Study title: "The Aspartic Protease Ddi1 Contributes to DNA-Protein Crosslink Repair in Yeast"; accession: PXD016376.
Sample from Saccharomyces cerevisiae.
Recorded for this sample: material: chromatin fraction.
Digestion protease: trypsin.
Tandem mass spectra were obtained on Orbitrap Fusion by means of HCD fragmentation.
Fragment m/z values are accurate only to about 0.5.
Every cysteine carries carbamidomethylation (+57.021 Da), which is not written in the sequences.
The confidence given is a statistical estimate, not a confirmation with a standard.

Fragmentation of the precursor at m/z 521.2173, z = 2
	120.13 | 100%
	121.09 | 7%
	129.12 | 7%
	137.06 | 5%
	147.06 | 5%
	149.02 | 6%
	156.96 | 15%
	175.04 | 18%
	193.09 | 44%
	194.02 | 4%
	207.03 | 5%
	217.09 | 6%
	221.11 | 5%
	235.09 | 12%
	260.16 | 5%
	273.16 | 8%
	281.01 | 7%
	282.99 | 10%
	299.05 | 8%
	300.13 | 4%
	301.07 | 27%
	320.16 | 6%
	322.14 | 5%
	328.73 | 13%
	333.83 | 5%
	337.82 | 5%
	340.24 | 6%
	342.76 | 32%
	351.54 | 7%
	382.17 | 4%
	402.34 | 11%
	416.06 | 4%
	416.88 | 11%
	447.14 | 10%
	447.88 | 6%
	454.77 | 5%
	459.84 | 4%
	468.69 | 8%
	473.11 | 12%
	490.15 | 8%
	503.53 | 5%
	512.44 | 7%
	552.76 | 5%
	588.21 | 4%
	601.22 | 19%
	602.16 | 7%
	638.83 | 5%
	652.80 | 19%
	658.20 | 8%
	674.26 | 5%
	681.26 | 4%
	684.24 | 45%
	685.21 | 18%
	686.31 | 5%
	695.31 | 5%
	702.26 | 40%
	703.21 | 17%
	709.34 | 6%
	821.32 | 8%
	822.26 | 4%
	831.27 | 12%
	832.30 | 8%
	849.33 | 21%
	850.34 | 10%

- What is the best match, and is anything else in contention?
  1. HYGDQTFSS - 0.99

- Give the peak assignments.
  120.13 = immonium F, 684.24 = y6, 193.09 = y2, 702.26 = b6, 342.76 = b6-18(2+), 301.07 = b2, 849.33 = b7, 601.22 = b5, 175.04 = y2-18, 703.21 = b6 13C, 473.11 = b4, 831.27 = b7-18, 850.34 = b7 13C, 282.99 = b2-18, 468.69 = b8(2+), 273.16 = a2, 821.32 = a7, 602.16 = b5 13C, 322.14 = y3-18, 674.26 = a6